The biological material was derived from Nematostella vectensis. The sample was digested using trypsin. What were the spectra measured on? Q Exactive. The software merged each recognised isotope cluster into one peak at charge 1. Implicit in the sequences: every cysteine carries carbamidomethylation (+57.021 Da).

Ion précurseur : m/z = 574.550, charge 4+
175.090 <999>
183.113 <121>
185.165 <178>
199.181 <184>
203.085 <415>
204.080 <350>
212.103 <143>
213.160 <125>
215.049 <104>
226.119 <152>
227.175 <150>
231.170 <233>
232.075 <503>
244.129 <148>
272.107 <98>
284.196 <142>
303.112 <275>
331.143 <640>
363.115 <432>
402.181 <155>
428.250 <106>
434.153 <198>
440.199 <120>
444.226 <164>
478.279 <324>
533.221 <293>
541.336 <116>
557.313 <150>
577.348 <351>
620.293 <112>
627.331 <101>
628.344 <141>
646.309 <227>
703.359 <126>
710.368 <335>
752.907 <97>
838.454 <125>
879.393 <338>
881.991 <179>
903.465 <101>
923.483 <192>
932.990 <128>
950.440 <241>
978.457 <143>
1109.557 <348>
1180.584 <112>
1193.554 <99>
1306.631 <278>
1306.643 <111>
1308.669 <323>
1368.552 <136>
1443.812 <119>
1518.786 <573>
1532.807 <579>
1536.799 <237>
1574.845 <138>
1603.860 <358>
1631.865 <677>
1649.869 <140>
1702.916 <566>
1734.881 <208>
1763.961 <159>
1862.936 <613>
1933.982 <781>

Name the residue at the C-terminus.
It is leucine or isoleucine (L/I).

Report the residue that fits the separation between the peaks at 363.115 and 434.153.
A residue mass of 71.037, that of alanine (A), matches the observed gap of 71.038.

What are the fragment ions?
a2 at 175.090, b2 at 203.085, y2-18 at 213.160, y2 at 231.170, internal-AVL at 284.196, internal-ACA at 303.112, internal-CAV at 331.143, b3 at 363.115, internal-ACAV at 402.181, internal-LDKA at 428.250, b4 at 434.153, internal-CAVL at 444.226, b5 at 533.221, internal-PTFHH at 620.293, y5 at 627.331, b6 at 646.309, y12-18^2 at 703.359, y15^2 at 881.991, b16^2 at 903.465, y9 at 1109.557, y10 at 1180.584, y13-18 at 1518.786, y13 at 1536.799, y14-18 at 1631.865, y14 at 1649.869

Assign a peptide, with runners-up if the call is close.
MACAVLLLDKAPTFHHMQVL [99%]